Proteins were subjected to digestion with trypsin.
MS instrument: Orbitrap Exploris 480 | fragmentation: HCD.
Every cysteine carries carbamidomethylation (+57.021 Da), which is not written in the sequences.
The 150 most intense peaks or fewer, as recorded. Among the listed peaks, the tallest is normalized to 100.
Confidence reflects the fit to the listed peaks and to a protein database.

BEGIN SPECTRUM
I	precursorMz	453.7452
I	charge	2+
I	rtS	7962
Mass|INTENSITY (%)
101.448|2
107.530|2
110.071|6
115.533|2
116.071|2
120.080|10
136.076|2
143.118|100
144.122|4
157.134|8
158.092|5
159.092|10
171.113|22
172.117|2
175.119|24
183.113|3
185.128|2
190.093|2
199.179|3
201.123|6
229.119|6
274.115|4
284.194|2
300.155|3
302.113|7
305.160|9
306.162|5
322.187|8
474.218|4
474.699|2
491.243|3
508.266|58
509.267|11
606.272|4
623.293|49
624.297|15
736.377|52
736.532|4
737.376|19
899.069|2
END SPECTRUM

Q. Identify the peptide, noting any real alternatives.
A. GLLDWFR [99%]

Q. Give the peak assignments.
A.
F immonium	120.080
a2	143.118
a2 13C	144.122
y1-17	158.092
W immonium	159.092
b2	171.113
b2 13C	172.117
y1	175.119
internal-LD-28	201.123
internal-LD	229.119
b3	284.194
internal-DW	302.113
y2-17	305.160
y2	322.187
y3-17	491.243
y3	508.266
y3 13C	509.267
y4-17	606.272
y4	623.293
y4 13C	624.297
y5	736.377
y5 13C	737.376

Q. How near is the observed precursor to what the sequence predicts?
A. We calculate m/z 453.7452, so the error is -0.1 ppm.

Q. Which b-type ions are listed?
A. b2 and b3.